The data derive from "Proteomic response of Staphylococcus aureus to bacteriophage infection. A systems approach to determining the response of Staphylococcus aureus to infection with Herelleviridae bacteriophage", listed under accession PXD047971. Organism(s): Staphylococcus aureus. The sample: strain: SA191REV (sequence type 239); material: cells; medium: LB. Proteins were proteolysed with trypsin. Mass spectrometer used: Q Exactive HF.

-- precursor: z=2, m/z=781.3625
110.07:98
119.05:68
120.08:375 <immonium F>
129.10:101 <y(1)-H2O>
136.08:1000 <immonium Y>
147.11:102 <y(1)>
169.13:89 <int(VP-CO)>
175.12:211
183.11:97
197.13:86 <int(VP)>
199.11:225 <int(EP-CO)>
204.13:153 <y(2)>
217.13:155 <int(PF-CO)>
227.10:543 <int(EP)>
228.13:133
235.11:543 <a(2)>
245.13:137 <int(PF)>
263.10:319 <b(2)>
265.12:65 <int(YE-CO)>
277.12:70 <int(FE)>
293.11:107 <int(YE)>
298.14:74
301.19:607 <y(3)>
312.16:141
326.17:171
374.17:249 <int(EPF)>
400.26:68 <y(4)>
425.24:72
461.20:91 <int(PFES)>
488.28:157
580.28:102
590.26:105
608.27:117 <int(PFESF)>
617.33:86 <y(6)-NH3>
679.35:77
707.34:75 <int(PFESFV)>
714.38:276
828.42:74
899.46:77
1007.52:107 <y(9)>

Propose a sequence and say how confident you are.
DFYEPFESFVPGK
Confidence in the match: 99%
Likely co-fragmented peptide: INPEVPVDLVIDHSVQVDSYANPEALER, charge 4, m/z 780.40; its peaks: 175.12 is y(1), 228.13 is b(2), 488.28 is y(4), 714.38 is y(6), 828.42 is y(7), 899.46 is y(8)